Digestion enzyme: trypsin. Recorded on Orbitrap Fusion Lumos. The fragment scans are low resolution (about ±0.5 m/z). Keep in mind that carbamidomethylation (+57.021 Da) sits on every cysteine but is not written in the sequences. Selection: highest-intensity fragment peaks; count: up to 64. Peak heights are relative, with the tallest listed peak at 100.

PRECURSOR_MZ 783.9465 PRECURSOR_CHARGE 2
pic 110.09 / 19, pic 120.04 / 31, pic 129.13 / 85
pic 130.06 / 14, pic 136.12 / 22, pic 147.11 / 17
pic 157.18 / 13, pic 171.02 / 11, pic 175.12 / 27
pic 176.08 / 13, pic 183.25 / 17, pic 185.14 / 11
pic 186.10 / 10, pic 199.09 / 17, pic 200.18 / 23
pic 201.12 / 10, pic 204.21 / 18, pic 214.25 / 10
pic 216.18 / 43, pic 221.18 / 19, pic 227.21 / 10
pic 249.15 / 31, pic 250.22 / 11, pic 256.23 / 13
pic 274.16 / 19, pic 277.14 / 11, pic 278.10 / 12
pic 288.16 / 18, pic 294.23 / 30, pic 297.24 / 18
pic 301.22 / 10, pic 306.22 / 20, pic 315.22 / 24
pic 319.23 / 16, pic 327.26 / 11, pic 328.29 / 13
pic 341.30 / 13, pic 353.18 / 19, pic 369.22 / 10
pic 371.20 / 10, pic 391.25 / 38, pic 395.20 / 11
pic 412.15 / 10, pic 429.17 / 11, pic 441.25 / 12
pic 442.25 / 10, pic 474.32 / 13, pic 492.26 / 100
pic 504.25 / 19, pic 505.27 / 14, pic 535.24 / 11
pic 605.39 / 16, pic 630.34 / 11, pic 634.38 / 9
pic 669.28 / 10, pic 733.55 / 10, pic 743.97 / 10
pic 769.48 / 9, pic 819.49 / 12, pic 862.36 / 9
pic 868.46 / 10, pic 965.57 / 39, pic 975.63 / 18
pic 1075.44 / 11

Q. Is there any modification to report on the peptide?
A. None to report.

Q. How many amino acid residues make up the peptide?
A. The peptide is 14 residues long.

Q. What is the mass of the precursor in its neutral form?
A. M = (m/z − 1.00728) × 2 = 1565.878 Da.

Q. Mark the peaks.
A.
y1 +K 147.11
y2 +F 294.23
y3 +T 395.20
y4 +P 492.26
y5 +L 605.39
y7 +TL 819.49
y9 +GV 975.63
b2 +SK 216.18
b3 +V 315.22
b4 +N 429.17
y1-H2O 129.13
y2-NH3 277.14
y4-H2O 474.32
b2-NH3 199.09
b3-H2O 297.24
b4-NH3 412.15
imm. F 120.04
imm. Y 136.12

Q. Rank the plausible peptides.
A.
- SKVNYGVTLLPTFK [99%]

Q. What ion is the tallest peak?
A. You are looking at y4 at m/z 492.26, which corresponds to the last 4 residues (PTFK), charge 1+.